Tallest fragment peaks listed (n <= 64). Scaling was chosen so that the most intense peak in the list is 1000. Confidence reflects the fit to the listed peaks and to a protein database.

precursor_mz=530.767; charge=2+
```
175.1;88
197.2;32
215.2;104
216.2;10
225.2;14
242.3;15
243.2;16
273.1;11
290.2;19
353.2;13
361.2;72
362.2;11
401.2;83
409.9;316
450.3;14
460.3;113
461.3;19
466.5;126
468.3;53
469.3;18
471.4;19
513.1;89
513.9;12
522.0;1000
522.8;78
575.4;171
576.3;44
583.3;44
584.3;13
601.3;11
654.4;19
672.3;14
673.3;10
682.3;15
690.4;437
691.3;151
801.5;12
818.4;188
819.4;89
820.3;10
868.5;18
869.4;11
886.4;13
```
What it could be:
* ELKDDVADR: 0.99
PTMs: none
Formula: C43H73N13O18
Calculated mass: 1059.5197 Da
Matched intensity: 84%
Backbone bonds with an ion: 7 of 8
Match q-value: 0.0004
Stretches of unproven order: A7-D8
Peak labels: 175.1 y1, 215.2 a2, 361.2 y3, 362.2 y3 isotope, 409.9 y7^2, 460.3 y4, 461.3 y4 isotope, 466.5 y8^2, 468.3 b4-H2O, 522.0 parent-H2O^2, 575.4 y5, 576.3 y5 isotope, 583.3 b5-H2O, 690.4 y6, 691.3 y6 isotope, 818.4 y7, 819.4 y7 isotope

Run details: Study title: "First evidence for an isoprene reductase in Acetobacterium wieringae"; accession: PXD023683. Conditions of this sample: organism: enrichment culture (Acetobacterium wieringae and Comamonas sp.); material: cells; medium: H2/bicarbonate minimal medium; treatment: no isoprene; time: 10 days. Protein digestion was performed with trypsin. Setup: Orbitrap Fusion Lumos, HCD. Fragment masses are of low resolution, good to about 0.5 m/z.